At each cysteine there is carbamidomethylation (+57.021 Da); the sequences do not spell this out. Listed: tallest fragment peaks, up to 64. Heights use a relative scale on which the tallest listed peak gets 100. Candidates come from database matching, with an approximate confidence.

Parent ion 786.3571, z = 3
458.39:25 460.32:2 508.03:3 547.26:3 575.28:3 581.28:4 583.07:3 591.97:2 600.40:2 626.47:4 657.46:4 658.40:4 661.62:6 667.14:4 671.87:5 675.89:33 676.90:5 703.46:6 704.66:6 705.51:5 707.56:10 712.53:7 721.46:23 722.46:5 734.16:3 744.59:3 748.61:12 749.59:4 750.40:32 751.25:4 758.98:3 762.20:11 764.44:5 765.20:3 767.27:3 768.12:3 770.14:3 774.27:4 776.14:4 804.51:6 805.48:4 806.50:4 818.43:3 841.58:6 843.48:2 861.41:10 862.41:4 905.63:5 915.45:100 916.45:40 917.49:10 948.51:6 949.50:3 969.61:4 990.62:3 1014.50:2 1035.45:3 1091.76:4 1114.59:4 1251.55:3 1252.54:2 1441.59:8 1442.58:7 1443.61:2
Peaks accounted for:
* 460.32 = y4
* 575.28 = y5 +D
* 703.46 = y6 +Q
* 818.43 = y7 +D
* 915.45 = y8 +P
* 458.39 = y8++
* 1014.50 = y9 +V
* 748.61 = y13++
* 969.61 = y17++
* 547.26 = b5
* 861.41 = b8 +QN(+0.98)A
* 948.51 = b9 +S
* 1035.45 = b10 +S
* 671.87 = b12++ +M(+15.99)C
* 1441.59 = b13 +V
* 721.46 = b13++
* 843.48 = b8-H2O
* 862.41 = b8 isotope
* 916.45 = y8 isotope
* 949.50 = b9 isotope
* 1442.58 = b13 isotope
ID: GLTFQQN(+0.98)ASSM(+15.99)CVPDQDTAIR at M+1
Certainty: 80%
Other candidates: GLTFQQ(+0.98)NASSM(+15.99)CVPDQDTAIR at M+1 (5%)

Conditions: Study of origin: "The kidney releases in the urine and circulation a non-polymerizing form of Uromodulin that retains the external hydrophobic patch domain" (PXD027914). In terms of species, the sample is from Homo sapiens. Sample conditions: method: Orbitrap Fusion Lumos, trypsin digest, CID. Digestion enzyme: trypsin. Tandem mass spectra were obtained by CID. MS2 resolution: low (0.5 m/z tolerance).